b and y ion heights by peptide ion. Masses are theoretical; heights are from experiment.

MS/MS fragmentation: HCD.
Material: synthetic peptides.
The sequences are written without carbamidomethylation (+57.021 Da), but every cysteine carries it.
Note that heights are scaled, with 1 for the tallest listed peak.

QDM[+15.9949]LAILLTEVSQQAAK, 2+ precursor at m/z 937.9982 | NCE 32
m=147.113;h=0.076 = y1
m=218.150;h=0.109 = y2
m=244.093;h=0.196 = b2
m=289.187;h=0.163 = y3
m=391.128;h=0.565 = b3
m=417.246;h=0.228 = y4
m=504.212;h=0.283 = b4
m=545.304;h=0.163 = y5
m=575.249;h=0.511 = b5
m=632.336;h=0.609 = y6
m=688.333;h=0.250 = b6
m=731.405;h=0.359 = y7
m=801.417;h=0.130 = b7
m=860.447;h=0.348 = y8
m=914.502;h=0.033 = b8
m=961.495;h=0.848 = y9
m=1074.579;h=0.826 = y10
m=1144.592;h=0.011 = b10
m=1187.663;h=1.000 = y11
m=1300.747;h=0.565 = y12
m=1371.784;h=0.370 = y13
m=1484.868;h=0.098 = y14

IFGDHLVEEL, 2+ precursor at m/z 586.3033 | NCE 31
m=132.102;h=0.990 = y1
m=261.160;h=0.200 = b2
m=342.179;h=0.020 = b6++
m=390.187;h=0.040 = y3
m=391.713;h=0.030 = b7++
m=456.227;h=0.080 = y8++
m=520.756;h=0.050 = b9++
m=570.267;h=0.330 = b5
m=683.351;h=0.440 = b6
m=739.398;h=0.050 = y6
m=782.420;h=0.490 = b7
m=911.462;h=1.000 = b8
m=1040.505;h=0.570 = b9
m=1058.515;h=0.160 = y9

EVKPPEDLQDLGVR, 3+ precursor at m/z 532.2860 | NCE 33
m=175.119;h=0.170 = y1
m=222.650;h=0.020 = y4++
m=229.118;h=0.070 = b2
m=274.187;h=0.040 = y2
m=331.209;h=0.510 = y3
m=344.193;h=0.030 = y6++
m=400.735;h=0.010 = y7++
m=444.293;h=0.670 = y4
m=454.266;h=0.020 = b4
m=559.320;h=1.000 = y5
m=571.296;h=0.040 = y10++
m=619.822;h=0.180 = y11++
m=680.361;h=0.100 = b6
m=683.870;h=0.090 = y12++
m=687.378;h=0.630 = y6
m=795.388;h=0.180 = b7
m=800.462;h=0.060 = y7
m=908.472;h=0.060 = b8
m=915.489;h=0.060 = y8
m=1044.532;h=0.010 = y9
m=1141.585;h=0.030 = y10

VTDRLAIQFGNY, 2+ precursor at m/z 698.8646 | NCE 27
m=182.081;h=0.130 = y1
m=201.123;h=0.030 = b2
m=296.124;h=0.200 = y2
m=353.146;h=0.090 = y3
m=385.232;h=0.020 = b7++
m=449.261;h=0.110 = b8++
m=472.251;h=0.040 = b4
m=500.214;h=0.200 = y4
m=522.795;h=0.090 = b9++
m=551.306;h=0.080 = b10++
m=585.336;h=0.080 = b5
m=608.328;h=0.030 = b11++
m=628.273;h=0.130 = y5
m=656.373;h=0.300 = b6
m=769.457;h=0.810 = b7
m=897.515;h=1.000 = b8
m=1044.584;h=0.440 = b9
m=1101.605;h=0.350 = b10
m=1196.606;h=0.030 = y10
m=1215.648;h=0.130 = b11
m=1297.654;h=0.020 = y11

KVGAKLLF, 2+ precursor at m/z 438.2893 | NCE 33
m=166.086;h=1.000 = y1
m=228.171;h=0.294 = b2
m=279.170;h=0.471 = y2
m=299.208;h=0.294 = b6++
m=355.750;h=0.235 = b7++
m=356.229;h=0.588 = b4
m=484.324;h=0.706 = b5
m=520.349;h=0.235 = y4
m=591.386;h=0.118 = y5
m=597.408;h=0.647 = b6
m=648.408;h=0.765 = y6
m=710.492;h=0.235 = b7
m=747.476;h=0.412 = y7

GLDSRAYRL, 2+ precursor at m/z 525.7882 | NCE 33
m=171.113;h=0.089 = b2
m=286.140;h=0.044 = b3
m=383.222;h=1.000 = y6++
m=440.735;h=0.044 = y7++
m=451.266;h=0.022 = y3
m=460.241;h=0.111 = b8++
m=522.303;h=0.111 = y4
m=529.273;h=0.022 = b5
m=763.373;h=0.044 = b7

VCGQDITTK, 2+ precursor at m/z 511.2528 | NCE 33
m=147.113;h=0.160 = y1
m=248.160;h=0.170 = y2
m=260.106;h=0.210 = b2
m=349.208;h=0.340 = y3
m=461.719;h=0.270 = y8++
m=462.292;h=0.180 = y4
m=560.213;h=0.020 = b5
m=577.319;h=0.190 = y5
m=705.378;h=0.110 = y6
m=762.399;h=1.000 = y7
m=922.430;h=0.460 = y8

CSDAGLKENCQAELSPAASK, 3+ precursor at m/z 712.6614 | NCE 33
m=147.113;h=0.160 = y1
m=234.145;h=0.790 = y2
m=248.070;h=0.380 = b2
m=280.656;h=0.020 = y6++
m=305.182;h=0.250 = y3
m=363.097;h=0.570 = b3
m=376.219;h=0.090 = y4
m=434.134;h=0.140 = b4
m=473.272;h=1.000 = y5
m=491.155;h=0.080 = b5
m=560.304;h=0.730 = y6
m=568.229;h=0.140 = b10++
m=581.282;h=0.110 = y11++
m=604.240;h=0.200 = b6
m=632.258;h=0.080 = b11++
m=667.777;h=0.030 = b12++
m=673.388;h=0.460 = y7
m=766.872;h=0.170 = y14++
m=802.430;h=0.510 = y8
m=823.414;h=0.040 = y15++
m=851.925;h=0.210 = y16++
m=861.377;h=0.100 = b8
m=873.468;h=0.710 = y9
m=887.444;h=0.110 = y17++
m=944.957;h=0.210 = y18++
m=975.420;h=0.100 = b9
m=988.473;h=0.110 = y19++
m=1001.526;h=0.090 = y10
m=1135.451;h=0.080 = b10
m=1161.557;h=0.070 = y11
m=1275.600;h=0.030 = y12
m=1404.642;h=0.040 = y13

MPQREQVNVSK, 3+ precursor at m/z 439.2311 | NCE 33
m=147.113;h=0.210 = y1
m=234.145;h=0.380 = y2
m=333.213;h=0.080 = y3
m=385.684;h=0.020 = b6++
m=435.219;h=0.010 = b7++
m=447.256;h=0.080 = y4
m=480.267;h=0.050 = y8++
m=492.240;h=0.030 = b8++
m=544.296;h=0.240 = y9++
m=546.325;h=0.030 = y5
m=592.823;h=1.000 = y10++
m=770.361;h=0.010 = b6
m=983.473;h=0.010 = b8

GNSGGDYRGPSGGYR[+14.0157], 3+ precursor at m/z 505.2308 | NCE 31
m=172.072;h=0.150 = b2
m=189.135;h=0.030 = y1
m=259.104;h=0.040 = b3
m=325.666;h=0.010 = y6++
m=409.219;h=0.010 = y3
m=432.228;h=0.060 = y8++
m=466.241;h=0.040 = y4
m=513.759;h=1.000 = y9++
m=553.273;h=0.050 = y5
m=571.273;h=0.200 = y10++
m=599.784;h=0.500 = y11++
m=628.294;h=0.680 = y12++
m=650.326;h=0.030 = y6
m=671.810;h=0.850 = y13++
m=707.347;h=0.080 = y7